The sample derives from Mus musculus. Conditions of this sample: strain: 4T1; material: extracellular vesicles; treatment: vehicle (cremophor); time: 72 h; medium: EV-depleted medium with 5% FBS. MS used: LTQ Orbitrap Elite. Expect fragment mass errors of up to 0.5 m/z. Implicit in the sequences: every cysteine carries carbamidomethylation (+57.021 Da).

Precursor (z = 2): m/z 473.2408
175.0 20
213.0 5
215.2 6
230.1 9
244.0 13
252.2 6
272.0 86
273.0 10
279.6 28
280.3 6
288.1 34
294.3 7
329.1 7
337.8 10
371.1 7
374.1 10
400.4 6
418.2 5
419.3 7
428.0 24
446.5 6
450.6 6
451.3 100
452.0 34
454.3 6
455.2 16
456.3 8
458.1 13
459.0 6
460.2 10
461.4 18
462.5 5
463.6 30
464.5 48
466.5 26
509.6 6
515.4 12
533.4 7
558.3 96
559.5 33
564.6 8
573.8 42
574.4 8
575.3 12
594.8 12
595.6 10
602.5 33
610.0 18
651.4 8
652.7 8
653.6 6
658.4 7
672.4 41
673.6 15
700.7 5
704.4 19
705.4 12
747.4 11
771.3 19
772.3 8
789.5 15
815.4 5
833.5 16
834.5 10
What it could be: not identified